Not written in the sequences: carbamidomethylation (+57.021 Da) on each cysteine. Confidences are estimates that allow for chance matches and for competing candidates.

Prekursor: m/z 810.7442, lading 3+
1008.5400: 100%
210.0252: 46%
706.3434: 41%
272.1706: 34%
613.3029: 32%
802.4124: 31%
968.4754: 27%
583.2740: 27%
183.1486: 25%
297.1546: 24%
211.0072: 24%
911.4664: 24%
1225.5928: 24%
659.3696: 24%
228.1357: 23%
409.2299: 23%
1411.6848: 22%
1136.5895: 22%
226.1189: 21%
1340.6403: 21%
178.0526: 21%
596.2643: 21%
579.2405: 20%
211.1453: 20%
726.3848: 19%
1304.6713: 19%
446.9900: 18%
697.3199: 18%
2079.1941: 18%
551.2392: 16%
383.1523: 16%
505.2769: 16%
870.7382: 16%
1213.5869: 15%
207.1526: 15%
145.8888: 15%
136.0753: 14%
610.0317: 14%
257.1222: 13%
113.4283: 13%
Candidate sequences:
1. NLENAAIPDSTPAGAPSLKPDGPPT	probable, 90%
Formula: C105H168N28O38
Theoretical neutral mass: 2429.2074 Da
Matched intensity: 35%
Cleavages seen: 8 of 24
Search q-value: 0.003
Measured neutral mass: 2429.211 Da
Residues whose order the peaks leave open: N1-L2, E3-A6, P8-T11, P12-A13, G14-A15, S17-K19, P20-T25
Annotated peaks: 1008.5400 y(10)+, 613.3029 b(6)+, 583.2740 y(6)+, 297.1546 internal-PAGA, 911.4664 y(9)+, 228.1357 b(2)+, 1136.5895 y(12)+, 226.1189 internal-PAG, 596.2643 b(6)-NH3+, 726.3848 b(7)+, 1304.6713 y(14)+

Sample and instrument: The protease here was trypsin. For these measurements the instrument was Q Exactive and fragmentation was done by HCD.